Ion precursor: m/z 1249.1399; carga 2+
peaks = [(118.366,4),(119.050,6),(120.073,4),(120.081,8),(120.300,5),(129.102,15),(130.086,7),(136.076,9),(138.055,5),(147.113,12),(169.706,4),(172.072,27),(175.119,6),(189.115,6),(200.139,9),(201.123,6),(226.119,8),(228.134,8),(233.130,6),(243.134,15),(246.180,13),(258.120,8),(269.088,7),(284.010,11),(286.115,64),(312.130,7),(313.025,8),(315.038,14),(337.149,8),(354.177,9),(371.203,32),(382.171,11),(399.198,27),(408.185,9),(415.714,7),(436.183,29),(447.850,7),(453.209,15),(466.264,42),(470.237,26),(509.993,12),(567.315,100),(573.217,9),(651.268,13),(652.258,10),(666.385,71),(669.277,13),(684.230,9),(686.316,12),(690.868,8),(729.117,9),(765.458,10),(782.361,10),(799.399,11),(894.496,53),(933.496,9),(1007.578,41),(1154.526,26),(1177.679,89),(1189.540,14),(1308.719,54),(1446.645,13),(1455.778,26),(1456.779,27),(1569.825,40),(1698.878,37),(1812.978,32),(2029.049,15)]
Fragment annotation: y1+ (147.11) | y2+ (246.18) | y4+ (466.26) | y5+ (567.32) | y6+ (666.39) | y7+ (765.46) | y8+ (894.50) | y9+ (1007.58) | y11+ (1177.68) | y12+ (1308.72) | y13+ (1455.78) | y14+ (1569.83) | y15+ (1698.88) | b2+ (172.07) | b3+ (286.12) | b4+ (399.20) | b5+ (470.24) | b7+ (686.32) | b8+ (799.40) | b11+ (1189.54) | y1-H2O+ (129.10) | y1-NH3+ (130.09) | b3-NH3+ (269.09) | b4-NH3+ (382.17) | b5-NH3+ (453.21) | b7-NH3+ (669.28) | b8-NH3+ (782.36) | a3+ (258.12) | a4+ (371.20) | int. NI-CO (200.14) | int. VT (201.12) | int. NI (228.13) | int. EL (243.13) | F immonium (120.08) | Y immonium (136.08) | y13+ 13C (1456.78)
Proposed peptide: GNNIASELENFMGLIEVVTGYVK
Certainty: very high, 99%
Modifications: none
Formula: C111H177N27O36S
Calculated mass: 2496.2570 Da
Intensity explained: 75%
Bonds covered: 18 of 22
Organism: Homo sapiens
Precursor neutral mass: 2496.265 Da

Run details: Sample: Homo sapiens. Protease: trypsin. Method used for fragmentation: HCD.